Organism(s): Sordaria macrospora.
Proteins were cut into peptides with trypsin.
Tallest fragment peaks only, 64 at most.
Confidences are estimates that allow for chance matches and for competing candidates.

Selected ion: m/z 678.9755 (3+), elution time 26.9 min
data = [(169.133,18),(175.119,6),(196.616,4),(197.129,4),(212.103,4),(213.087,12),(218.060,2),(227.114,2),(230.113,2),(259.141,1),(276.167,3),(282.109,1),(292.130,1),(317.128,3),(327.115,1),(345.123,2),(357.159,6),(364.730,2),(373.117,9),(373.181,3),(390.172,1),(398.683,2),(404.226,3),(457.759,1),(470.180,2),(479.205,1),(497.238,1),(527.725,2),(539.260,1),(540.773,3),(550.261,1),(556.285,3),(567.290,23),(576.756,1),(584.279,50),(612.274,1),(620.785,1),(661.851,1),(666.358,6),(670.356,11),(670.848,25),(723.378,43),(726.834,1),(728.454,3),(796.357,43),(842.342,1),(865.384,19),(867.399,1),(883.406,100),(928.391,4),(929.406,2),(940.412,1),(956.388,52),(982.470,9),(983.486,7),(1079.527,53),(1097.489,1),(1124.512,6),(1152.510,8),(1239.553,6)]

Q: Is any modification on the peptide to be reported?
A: Yes. To report: carbamidomethylation on C8 and carbamidomethylation on C11.

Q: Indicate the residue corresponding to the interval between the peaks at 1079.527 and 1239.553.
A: Measured gap 160.026 versus residue mass 160.031: a match to cysteine (C) with carbamidomethylation.

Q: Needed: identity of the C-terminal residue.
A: It is arginine (R).

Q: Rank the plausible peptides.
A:
- SREPNPDC(cam)PVC(cam)GVYQTR, probability 99%

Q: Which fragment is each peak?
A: 883.406 -> y7, 1079.527 -> y9, 956.388 -> b8, 584.279 -> b5, 796.357 -> b7, 723.378 -> y6, 567.290 -> y4, 169.133 -> internal-PV-CO, 213.087 -> internal-PD, 982.470 -> y8, 373.117 -> internal-PDC(cam), 1152.510 -> b10, 1239.553 -> y10, 175.119 -> y1, 1124.512 -> a10, 357.159 -> internal-C(cam)PV, 666.358 -> y5, 197.129 -> internal-PV, 212.103 -> internal-PN, 928.391 -> a8, 317.128 -> internal-VC(cam)G, 373.181 -> b3, 556.285 -> a5, 276.167 -> y2, 404.226 -> y3, 230.113 -> internal-QT, 398.683 -> b7^2, 470.180 -> b8-NH3^2, 227.114 -> b2-NH3, 218.060 -> internal-C(cam)G, 259.141 -> y2-NH3, 390.172 -> b7-NH3^2, 576.756 -> b10^2, 292.130 -> internal-YQ, 550.261 -> y4-NH3

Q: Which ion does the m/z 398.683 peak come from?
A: m/z 398.683 is due to b7^2, that is, the first 7 residues (SREPNPD), charge 2+.

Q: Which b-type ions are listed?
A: b3, b5, b7, b8 and b10.

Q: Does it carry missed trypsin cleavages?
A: 1 (after R2).